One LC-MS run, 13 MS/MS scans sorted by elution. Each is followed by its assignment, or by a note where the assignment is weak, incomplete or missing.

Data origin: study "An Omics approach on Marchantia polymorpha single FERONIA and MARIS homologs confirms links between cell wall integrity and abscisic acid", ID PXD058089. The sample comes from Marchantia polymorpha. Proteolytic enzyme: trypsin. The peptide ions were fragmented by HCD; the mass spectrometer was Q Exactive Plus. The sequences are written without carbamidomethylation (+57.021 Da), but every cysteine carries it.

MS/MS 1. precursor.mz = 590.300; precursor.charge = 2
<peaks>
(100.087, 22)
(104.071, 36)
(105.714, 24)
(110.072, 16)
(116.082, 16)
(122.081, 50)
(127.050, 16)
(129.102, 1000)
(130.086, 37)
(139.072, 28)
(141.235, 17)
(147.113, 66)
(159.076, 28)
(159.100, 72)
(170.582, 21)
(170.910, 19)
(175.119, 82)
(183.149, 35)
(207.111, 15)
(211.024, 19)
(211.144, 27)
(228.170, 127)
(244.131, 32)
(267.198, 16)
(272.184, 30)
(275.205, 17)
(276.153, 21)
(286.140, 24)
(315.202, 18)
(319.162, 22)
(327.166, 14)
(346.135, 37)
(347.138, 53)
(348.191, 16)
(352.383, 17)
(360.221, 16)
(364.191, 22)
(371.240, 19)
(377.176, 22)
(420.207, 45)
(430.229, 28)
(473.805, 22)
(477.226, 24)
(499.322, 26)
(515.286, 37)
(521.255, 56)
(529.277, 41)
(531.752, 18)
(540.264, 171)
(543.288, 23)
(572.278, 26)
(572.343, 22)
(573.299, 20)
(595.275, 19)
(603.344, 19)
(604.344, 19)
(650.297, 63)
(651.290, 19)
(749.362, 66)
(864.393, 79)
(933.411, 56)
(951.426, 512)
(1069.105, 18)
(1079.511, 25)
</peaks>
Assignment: VKSDVETTGDK isolated at M+1 - 99%
Formula: C48H83N13O21; Monoisotopic mass: 1177.5826 Da; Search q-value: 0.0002; Measured neutral mass: 1178.585 Da (M+1 peak)
Identified fragments: 129.102 y1-H2O; 951.426 y9; 540.264 y10 2+; 228.170 b2; 864.393 y8; 749.362 y7; 147.113 y1; 650.297 y6; 521.255 y5; 933.411 y9-H2O; 420.207 y4; 130.086 y1-NH3; 244.131 y2-H2O; 430.229 b4; 211.144 b2-NH3; 1079.511 y10; 319.162 y3; 531.752 y10-NH3 2+; 315.202 b3

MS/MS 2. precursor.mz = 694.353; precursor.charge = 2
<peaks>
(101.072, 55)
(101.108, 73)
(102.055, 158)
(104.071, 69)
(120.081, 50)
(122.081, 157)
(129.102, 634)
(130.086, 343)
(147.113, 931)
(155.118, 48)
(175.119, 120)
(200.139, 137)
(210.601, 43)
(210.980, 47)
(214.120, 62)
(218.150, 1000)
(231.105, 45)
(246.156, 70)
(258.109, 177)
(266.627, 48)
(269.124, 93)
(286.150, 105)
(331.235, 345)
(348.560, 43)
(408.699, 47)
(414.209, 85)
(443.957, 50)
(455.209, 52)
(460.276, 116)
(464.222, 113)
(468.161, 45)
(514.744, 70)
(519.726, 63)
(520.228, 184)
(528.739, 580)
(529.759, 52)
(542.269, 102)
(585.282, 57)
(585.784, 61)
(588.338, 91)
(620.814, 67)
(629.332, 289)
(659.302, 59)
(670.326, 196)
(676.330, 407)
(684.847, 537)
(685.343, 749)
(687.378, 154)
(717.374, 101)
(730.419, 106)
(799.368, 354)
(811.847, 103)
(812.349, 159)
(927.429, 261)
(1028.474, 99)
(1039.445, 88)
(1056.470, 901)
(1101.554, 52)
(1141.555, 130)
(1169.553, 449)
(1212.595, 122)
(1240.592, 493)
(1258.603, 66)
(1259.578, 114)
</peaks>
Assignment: ERQQQEQELAK isolated at M+1 - 99%
Formula: C56H95N19O22; Monoisotopic mass: 1385.6899 Da; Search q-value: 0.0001; Protein: PCI domain-containing protein (AXG93_4170s1120, A0A176VMY3); Location: 889-899; Protein's organism: Marchantia polymorpha; Measured neutral mass: 1386.691 Da (M+1 peak)
Identified fragments: 218.150 y2; 147.113 y1; 1056.470 b8; 685.343 precursor-NH3 2+; 129.102 y1-H2O; 528.739 b8 2+; 684.847 precursor-H2O 2+; 1240.592 b10; 1169.553 b9; 799.368 b6; 331.235 y3; 130.086 y1-NH3; 629.332 y10 2+; 927.429 b7; 670.326 b5; 520.228 b8-NH3 2+; 258.109 internal QE; 102.055 a1; 200.139 y2-H2O; 1141.555 a9; 1212.595 a10; 460.276 y4; 464.222 b7 2+; 286.150 b2; 542.269 b4; 717.374 y6; 1028.474 a8; 269.124 b2-NH3; 588.338 y5; 1039.445 b8-NH3; 414.209 b3; 101.108 imm(K); 620.814 y10-NH3 2+; 585.784 b9 2+ M+1; 585.282 b9 2+; 101.072 imm(Q); 1101.554 y9; 455.209 b7-H2O 2+

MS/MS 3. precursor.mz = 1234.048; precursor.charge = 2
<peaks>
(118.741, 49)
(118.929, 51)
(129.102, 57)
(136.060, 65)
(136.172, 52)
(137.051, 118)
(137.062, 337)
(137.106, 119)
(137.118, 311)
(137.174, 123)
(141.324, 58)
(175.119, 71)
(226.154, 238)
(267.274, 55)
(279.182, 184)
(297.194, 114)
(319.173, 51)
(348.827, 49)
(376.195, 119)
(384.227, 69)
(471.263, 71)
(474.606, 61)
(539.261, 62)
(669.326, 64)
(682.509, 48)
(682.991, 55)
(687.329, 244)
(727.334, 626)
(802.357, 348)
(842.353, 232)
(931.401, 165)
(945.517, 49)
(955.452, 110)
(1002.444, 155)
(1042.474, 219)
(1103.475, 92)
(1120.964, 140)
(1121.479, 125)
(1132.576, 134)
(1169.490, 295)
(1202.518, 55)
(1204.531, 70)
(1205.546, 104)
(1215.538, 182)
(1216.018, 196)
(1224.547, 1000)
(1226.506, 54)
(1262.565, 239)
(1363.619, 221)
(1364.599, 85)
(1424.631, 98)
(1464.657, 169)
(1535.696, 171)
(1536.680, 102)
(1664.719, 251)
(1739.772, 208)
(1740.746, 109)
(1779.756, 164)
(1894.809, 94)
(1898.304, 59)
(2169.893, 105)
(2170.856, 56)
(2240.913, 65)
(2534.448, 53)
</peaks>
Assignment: KPASSTDDEATTGYSIDSTYGSGR isolated at M+1 - 99%
Formula: C101H156N28O44; Monoisotopic mass: 2465.0830 Da; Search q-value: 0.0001; Protein: Uncharacterized protein (AXG93_1998s1250, A0A176VPV7); Location: 161-184; Protein's organism: Marchantia polymorpha; Measured neutral mass: 2466.081 Da (M+1 peak)
Identified fragments: 1224.547 precursor-H2O 2+; 727.334 y7; 802.357 b8; 1169.490 y23 2+; 1664.719 y16; 687.329 b7; 1262.565 y12; 226.154 b2; 842.353 y8; 1363.619 y13; 1042.474 y10; 1739.772 b17; 279.182 b3-H2O; 1535.696 y15; 1464.657 y14; 931.401 b9; 1779.756 y17; 1002.444 b10; 1120.964 y22 2+; 376.195 y4; 297.194 b3; 955.452 y9; 2169.893 y21; 1205.546 y11; 1424.631 b14; 1894.809 y18; 1103.475 b11; 471.263 b5; 175.119 y1; 1204.531 b12; 384.227 b4; 2240.913 y22; 669.326 b7-H2O; 539.261 y5; 319.173 y3

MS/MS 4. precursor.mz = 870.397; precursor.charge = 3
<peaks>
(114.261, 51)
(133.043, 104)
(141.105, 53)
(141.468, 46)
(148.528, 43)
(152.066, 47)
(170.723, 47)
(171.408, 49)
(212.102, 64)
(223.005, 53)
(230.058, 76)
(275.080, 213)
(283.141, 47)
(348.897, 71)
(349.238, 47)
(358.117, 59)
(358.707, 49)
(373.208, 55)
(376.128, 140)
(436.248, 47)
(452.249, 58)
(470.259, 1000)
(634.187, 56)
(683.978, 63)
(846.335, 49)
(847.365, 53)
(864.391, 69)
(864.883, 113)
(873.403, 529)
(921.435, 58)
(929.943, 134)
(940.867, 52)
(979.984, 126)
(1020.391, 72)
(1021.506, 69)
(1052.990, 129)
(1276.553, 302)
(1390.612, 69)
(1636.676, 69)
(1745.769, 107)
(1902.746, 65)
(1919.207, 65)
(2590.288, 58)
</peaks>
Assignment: CNTQM[+15.9949]VIPNATENYGASRDPPEK isolated at M+1 - 90%
Formula: C107H170N32O40S2; Monoisotopic mass: 2607.1694 Da; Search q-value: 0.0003; Protein: E1 ubiquitin-activating enzyme (AXG93_421s1070, A0A176VKI0); Location: 605-627; Protein's organism: Marchantia polymorpha; Measured neutral mass: 2608.169 Da (M+1 peak)
Identified fragments: 470.259 y4; 873.403 y16 2+; 275.080 b2; 376.128 b3; 929.943 y17 2+; 1052.990 y19 2+; 864.883 y16-NH3 2+; 133.043 a1; 864.391 precursor-NH3 3+; 212.102 internal PN; 358.117 b3-H2O; 452.249 y4-H2O; 921.435 y17-NH3 2+; 634.187 b5-NH3; 373.208 y3; 846.335 b7-NH3; 283.141 internal PNA

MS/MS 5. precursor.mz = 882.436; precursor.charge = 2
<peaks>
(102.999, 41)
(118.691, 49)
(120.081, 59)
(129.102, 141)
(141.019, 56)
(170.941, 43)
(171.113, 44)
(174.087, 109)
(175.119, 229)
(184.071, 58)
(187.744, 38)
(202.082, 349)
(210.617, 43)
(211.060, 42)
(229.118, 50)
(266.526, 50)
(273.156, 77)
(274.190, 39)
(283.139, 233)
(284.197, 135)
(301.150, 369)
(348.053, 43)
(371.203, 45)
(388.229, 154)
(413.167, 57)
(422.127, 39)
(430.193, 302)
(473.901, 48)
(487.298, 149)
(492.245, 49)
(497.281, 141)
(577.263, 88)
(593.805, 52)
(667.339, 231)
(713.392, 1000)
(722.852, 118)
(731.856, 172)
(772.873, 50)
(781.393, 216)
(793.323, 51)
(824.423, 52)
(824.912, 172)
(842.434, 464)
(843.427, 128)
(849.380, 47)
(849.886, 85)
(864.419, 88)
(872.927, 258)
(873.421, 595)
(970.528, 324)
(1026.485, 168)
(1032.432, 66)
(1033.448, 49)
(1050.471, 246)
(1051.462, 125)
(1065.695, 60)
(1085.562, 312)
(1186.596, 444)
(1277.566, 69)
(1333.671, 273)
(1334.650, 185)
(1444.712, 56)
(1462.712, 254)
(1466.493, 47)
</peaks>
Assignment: NSVEFTDKEPEVNVR isolated at M+1 - 99%
Formula: C75H119N21O28; Monoisotopic mass: 1761.8533 Da; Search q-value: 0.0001; Protein: RRM domain-containing protein (AXG93_3040s1350, A0A176VZU7); Location: 470-484; Protein's organism: Marchantia polymorpha; Measured neutral mass: 1762.857 Da (M+1 peak)
Identified fragments: 713.392 y6; 873.421 precursor-NH3 2+; 842.434 y7; 1186.596 y10; 301.150 b3; 202.082 b2; 970.528 y8; 1085.562 y9; 430.193 b4; 1333.671 y11; 872.927 precursor-H2O 2+; 1462.712 y12; 1050.471 b9; 283.139 b3-H2O; 667.339 y11 2+; 175.119 y1; 781.393 y13 2+; 731.856 y12 2+; 824.912 y14 2+; 388.229 y3; 487.298 y4; 722.852 y12-H2O 2+; 174.087 a2; 577.263 b5; 273.156 a3; 120.081 imm(F); 184.071 b2-H2O; 413.167 b4-NH3; 1444.712 y12-H2O; 824.423 y7-H2O; 593.805 y10 2+; 229.118 internal VE; 1033.448 b9-NH3; 492.245 internal FTDK; 371.203 y3-NH3

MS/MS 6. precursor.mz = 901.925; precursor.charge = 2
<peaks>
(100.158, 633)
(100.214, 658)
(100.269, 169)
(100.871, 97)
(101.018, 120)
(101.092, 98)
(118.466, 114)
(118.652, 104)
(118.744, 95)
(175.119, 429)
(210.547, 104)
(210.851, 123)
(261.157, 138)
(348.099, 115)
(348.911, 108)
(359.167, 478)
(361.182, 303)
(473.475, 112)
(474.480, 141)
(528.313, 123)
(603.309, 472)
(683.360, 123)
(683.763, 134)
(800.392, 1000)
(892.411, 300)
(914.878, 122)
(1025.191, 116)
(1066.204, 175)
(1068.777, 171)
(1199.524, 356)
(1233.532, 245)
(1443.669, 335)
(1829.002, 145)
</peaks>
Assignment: SDRPLPAESMDLEGER isolated at M+1 - 90%
Formula: C73H120N22O29S; Monoisotopic mass: 1800.8312 Da; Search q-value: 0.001; Protein: ubiquitinyl hydrolase 1 (AXG93_3128s1050, A0A176WDZ8); Location: 671-686; Protein's organism: Marchantia polymorpha; Measured neutral mass: 1801.835 Da (M+1 peak)
Identified fragments: 800.392 y14 2+; 359.167 b3; 603.309 y5; 175.119 y1; 1199.524 b11; 1443.669 y13; 361.182 y3; 892.411 precursor-H2O 2+; 1233.532 y11

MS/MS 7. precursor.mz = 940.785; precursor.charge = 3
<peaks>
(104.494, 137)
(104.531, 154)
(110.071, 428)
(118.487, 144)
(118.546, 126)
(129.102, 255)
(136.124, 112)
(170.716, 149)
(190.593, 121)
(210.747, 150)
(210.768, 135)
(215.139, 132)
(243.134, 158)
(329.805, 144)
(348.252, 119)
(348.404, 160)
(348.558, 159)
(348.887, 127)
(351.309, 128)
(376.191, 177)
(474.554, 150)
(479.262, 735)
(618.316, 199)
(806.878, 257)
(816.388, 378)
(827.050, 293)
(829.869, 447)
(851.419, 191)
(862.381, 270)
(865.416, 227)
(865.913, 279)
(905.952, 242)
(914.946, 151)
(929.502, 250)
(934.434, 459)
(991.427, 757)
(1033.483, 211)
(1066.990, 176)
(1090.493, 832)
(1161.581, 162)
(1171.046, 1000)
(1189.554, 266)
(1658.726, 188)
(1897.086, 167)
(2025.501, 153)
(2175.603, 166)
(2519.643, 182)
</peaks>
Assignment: ELVHPQAEEKPDAGEVVEEDELSNR isolated at M+1 - 90%
Formula: C118H187N33O47; Monoisotopic mass: 2818.3257 Da; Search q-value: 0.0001; Measured neutral mass: 2819.333 Da (M+1 peak)
Identified fragments: 1171.046 y21 2+; 1090.493 y9; 991.427 y8; 479.262 b4; 934.434 precursor-H2O 3+; 829.869 y15 2+; 110.071 imm(H); 865.913 b16 2+ M+1; 862.381 y7; 1189.554 y10; 806.878 b15-H2O 2+; 905.952 b17-H2O 2+; 865.416 b16 2+; 1033.483 b9; 618.316 y5; 1658.726 y15; 376.191 y3; 1161.581 b10; 243.134 b2; 914.946 b17 2+; 215.139 a2

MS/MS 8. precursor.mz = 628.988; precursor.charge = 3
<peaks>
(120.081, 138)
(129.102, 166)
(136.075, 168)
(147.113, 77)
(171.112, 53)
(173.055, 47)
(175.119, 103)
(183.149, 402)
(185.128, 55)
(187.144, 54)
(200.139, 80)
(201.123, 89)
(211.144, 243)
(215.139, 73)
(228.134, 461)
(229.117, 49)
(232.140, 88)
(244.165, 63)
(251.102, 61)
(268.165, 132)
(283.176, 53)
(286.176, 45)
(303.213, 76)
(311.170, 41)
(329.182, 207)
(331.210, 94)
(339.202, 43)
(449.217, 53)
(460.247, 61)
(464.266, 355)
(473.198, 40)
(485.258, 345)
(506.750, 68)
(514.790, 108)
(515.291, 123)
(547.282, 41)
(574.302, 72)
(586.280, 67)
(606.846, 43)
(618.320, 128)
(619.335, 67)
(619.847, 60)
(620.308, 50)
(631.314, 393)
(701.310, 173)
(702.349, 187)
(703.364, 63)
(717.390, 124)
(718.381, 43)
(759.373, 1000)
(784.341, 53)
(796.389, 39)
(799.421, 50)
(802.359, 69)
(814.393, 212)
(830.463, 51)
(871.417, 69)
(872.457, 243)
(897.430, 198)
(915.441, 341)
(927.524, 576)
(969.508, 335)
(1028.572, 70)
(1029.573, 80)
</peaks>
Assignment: GDGDKLDITPLGAGNEVGR isolated at M+1 - 99%
Formula: C78H130N24O30; Monoisotopic mass: 1882.9385 Da; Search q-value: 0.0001; Protein: Uncharacterized protein (AXG93_2415s1040, A0A176VWJ9); Location: 11-29; Protein's organism: Marchantia polymorpha; Measured neutral mass: 1883.942 Da (M+1 peak)
Identified fragments: 759.373 y8; 183.149 internal PL-CO; 631.314 y6; 485.258 y10 2+; 915.441 b9; 969.508 y10; 872.457 y9; 211.144 internal PL; 814.393 b8; 897.430 b9-H2O; 702.349 y7; 701.310 b7; 268.165 internal PLG; 618.320 b13-H2O 2+; 175.119 y1; 331.210 y3; 201.123 internal LD-CO; 232.140 y2; 215.139 internal IT; 506.750 b10 2+; 586.280 b6; 460.247 y4; 187.144 internal IT-CO; 171.112 internal LG; 449.217 b9-H2O 2+; 229.117 internal LD; 173.055 b2; 339.202 internal PLGA; 473.198 b5; 796.389 b8-H2O

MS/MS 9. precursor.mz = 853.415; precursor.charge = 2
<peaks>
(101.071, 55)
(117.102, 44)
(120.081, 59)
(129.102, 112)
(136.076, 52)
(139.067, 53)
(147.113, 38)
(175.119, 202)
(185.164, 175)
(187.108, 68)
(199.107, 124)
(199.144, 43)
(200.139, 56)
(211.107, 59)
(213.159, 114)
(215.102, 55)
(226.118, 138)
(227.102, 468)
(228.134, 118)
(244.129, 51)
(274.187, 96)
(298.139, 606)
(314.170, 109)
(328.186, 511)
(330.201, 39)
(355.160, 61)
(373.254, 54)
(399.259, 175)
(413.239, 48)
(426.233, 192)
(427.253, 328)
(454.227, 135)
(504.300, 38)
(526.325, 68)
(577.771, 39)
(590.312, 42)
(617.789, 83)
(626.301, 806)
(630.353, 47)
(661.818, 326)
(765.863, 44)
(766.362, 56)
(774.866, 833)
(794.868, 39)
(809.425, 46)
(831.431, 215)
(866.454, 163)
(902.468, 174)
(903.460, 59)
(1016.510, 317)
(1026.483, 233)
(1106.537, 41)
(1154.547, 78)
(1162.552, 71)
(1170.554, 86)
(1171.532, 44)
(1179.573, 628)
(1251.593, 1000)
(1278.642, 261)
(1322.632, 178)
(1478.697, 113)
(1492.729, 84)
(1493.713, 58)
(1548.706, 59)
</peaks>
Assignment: GVPEAPQCGFSAMVVR isolated at M+1 - 99%
Formula: C73H117N21O22S2; Monoisotopic mass: 1703.8123 Da; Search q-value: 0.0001; Measured neutral mass: 1704.815 Da (M+1 peak)
Identified fragments: 1251.593 y11; 774.866 y14 2+; 626.301 y11 2+; 298.139 internal PEA; 227.102 internal PE; 661.818 y12 2+; 1026.483 y9; 175.119 y1; 426.233 a5; 1322.632 y12; 866.454 y8; 226.118 internal PQ; 454.227 b5; 199.107 internal PE-CO; 129.102 a2; 274.187 y2; 617.789 y11-NH3 2+; 1154.547 y10; 120.081 imm(F); 766.362 y14-H2O 2+ M+1; 101.071 imm(Q); 373.254 y3; 809.425 y7; 765.863 y14-H2O 2+; 199.144 internal VV; 577.771 y10 2+; 504.300 y4

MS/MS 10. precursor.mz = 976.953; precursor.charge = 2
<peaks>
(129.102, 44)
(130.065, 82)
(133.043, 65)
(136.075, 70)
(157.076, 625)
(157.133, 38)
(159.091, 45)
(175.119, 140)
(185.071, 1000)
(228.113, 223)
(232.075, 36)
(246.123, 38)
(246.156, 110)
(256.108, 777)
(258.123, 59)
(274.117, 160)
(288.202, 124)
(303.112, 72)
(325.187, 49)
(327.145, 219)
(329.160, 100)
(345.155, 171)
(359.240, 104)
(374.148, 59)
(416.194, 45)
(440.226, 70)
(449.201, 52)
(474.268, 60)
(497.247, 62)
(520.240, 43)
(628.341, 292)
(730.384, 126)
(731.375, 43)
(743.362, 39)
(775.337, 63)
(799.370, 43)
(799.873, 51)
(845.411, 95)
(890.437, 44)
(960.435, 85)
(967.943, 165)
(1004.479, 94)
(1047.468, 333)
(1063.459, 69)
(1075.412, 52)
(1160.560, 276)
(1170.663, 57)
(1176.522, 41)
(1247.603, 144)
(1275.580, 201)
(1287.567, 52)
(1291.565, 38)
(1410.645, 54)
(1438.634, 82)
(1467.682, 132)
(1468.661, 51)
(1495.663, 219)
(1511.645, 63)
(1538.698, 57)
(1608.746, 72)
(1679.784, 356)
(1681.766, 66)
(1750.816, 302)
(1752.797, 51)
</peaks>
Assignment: W[+15.9949]AALGYDISDDQQDIAR - 90%
Formula: C84H125N23O31; Monoisotopic mass: 1951.8912 Da; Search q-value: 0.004; Measured neutral mass: 1951.891 Da
Identified fragments: 256.108 b2-H2O; 1679.784 y15; 1047.468 y9; 1750.816 y16; 1160.560 y10; 327.145 b3-H2O; 1495.663 y13; 1275.580 y11; 345.155 b3; 967.943 precursor-H2O 2+; 274.117 b2; 175.119 y1; 730.384 y6; 246.156 y2; 359.240 y3; 845.411 y7; 960.435 y8; 1438.634 y12; 1608.746 y14; 440.226 b4-H2O; 136.075 imm(Y); 775.337 b7-H2O; 497.247 b5-H2O; 474.268 y4; 449.201 internal LGYD; 159.091 imm(W); 246.123 a2

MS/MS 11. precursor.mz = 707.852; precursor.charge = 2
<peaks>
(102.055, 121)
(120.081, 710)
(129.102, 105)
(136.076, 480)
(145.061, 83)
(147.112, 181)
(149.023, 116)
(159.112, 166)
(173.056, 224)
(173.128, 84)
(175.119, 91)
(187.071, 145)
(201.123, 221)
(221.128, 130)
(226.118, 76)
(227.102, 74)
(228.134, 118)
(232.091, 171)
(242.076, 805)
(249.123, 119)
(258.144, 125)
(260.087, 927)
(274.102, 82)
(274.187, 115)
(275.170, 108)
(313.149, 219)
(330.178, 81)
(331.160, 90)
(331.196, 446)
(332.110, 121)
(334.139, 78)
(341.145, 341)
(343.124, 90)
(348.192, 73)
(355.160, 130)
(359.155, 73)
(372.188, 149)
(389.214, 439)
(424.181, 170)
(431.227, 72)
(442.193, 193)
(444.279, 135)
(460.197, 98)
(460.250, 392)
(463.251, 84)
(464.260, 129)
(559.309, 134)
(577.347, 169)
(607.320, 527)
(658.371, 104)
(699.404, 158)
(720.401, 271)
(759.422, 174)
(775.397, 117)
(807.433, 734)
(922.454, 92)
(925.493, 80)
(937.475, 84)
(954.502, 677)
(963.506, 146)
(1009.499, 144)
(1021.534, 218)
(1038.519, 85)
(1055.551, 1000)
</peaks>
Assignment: DGSVTFSLFANQK isolated at M+1 - 99%
Formula: C63H96N16O21; Monoisotopic mass: 1412.6936 Da; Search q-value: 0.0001; Measured neutral mass: 1413.689 Da (M+1 peak)
Identified fragments: 1055.551 y9; 260.087 b3; 242.076 b3-H2O; 807.433 y7; 120.081 imm(F); 954.502 y8; 607.320 y5; 389.214 y3; 460.250 y4; 341.145 b4-H2O; 720.401 y6; 173.056 b2; 201.123 internal VT; 442.193 b5-H2O; 147.112 y1; 232.091 a3; 372.188 y3-NH3; 221.128 internal TF-CO; 258.144 y2-NH3; 249.123 internal TF; 275.170 y2; 129.102 y1-H2O; 460.197 b5; 331.160 a4; 1038.519 y9-NH3; 173.128 internal VT-CO; 937.475 y8-NH3; 145.061 a2; 330.178 internal VTF-H2O; 348.192 internal VTF; 359.155 b4

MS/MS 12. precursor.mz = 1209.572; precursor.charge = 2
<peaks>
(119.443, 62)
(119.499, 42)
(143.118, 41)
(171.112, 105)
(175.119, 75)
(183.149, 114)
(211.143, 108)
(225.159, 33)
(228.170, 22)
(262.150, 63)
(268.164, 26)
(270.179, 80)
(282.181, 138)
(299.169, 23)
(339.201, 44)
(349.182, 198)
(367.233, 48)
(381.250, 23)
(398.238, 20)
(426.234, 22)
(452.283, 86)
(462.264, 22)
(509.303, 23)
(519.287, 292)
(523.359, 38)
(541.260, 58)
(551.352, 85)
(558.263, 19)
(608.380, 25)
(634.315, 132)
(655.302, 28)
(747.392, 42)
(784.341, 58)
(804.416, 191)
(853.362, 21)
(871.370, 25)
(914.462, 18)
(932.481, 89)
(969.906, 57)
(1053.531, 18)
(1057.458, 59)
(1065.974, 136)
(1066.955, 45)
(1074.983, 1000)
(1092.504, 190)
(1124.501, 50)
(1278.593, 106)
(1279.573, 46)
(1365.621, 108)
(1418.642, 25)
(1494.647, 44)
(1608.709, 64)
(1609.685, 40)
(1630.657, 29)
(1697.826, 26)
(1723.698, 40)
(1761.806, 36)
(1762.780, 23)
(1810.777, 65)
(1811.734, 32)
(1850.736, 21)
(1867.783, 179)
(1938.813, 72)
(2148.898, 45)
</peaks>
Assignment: GLVPLAGSNN[+0.9840]ESWCQGLDGLSSR - 60%; alternatively GLVPLAGSN[+0.9840]NESWCQGLDGLSSR - 40%
Too few site-determining ions to place the modification firmly.
Protein: Fructose-bisphosphate aldolase (AXG93_4542s1060, A0A176W271); Location: 150-172; Protein's organism: Marchantia polymorpha; Measured neutral mass: 2417.129 Da
Identified fragments for the leading candidate: 1074.983 y20 2+; 519.287 y5; 349.182 y3; 804.416 y8; 1092.504 y10; 1867.783 y17; 282.181 internal PLA; 1065.974 y20-H2O 2+; 634.315 y6; 183.149 internal PL-CO; 211.143 internal PL; 1365.621 y12; 1278.593 y11; 171.112 b2; 932.481 y9; 551.352 b6; 270.179 b3; 175.119 y1; 1938.813 y18; 1810.777 y16; 262.150 y2; 969.906 y18 2+; 1124.501 y21 2+; 367.233 b4; 1494.647 y13; 339.201 internal PLAG; 747.392 y7; 143.118 a2; 1609.685 y14; 523.359 a6; 608.380 b7; 299.169 internal QGL; 381.250 internal VPLA; 462.264 y4; 426.234 internal PLAGS; 1850.736 y17-NH3; 853.362 y15-H2O 2+; 914.462 y9-H2O; 1053.531 b11

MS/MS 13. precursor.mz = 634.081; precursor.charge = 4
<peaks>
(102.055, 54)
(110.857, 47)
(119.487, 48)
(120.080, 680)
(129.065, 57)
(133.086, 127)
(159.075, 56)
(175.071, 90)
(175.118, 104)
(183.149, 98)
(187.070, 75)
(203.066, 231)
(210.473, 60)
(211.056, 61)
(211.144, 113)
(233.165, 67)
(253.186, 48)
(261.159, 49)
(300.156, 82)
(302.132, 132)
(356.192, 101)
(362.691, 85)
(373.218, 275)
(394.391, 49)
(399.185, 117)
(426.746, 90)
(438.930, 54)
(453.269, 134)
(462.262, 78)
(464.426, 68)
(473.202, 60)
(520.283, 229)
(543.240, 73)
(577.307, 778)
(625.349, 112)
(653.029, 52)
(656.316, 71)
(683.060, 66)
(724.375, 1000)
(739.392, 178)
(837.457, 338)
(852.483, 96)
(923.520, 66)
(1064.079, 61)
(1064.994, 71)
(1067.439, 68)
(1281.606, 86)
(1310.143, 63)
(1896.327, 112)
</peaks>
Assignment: SDVPIIESAQLADADGLIFGFPTR isolated at M+1 - 90%
Formula: C114H178N28O37; Monoisotopic mass: 2531.2908 Da; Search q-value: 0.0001; Protein: NAD(P)H dehydrogenase (quinone) (AXG93_4085s1300, A0A176WHV2); Location: 58-81; Protein's organism: Marchantia polymorpha; Measured neutral mass: 2532.295 Da (M+1 peak)
Identified fragments: 724.375 y6; 577.307 y5; 120.080 imm(F); 837.457 y7; 373.218 y3; 203.066 b2; 520.283 y4; 453.269 internal PIIE; 302.132 b3; 399.185 b4; 211.144 internal PI; 625.349 b6; 175.118 y1; 356.192 y3-NH3; 183.149 internal PI-CO; 175.071 a2; 362.691 y6 2+; 300.156 internal LAD; 187.070 internal AD; 233.165 internal IF-CO; 159.075 internal SA; 102.055 imm(E); 261.159 internal IF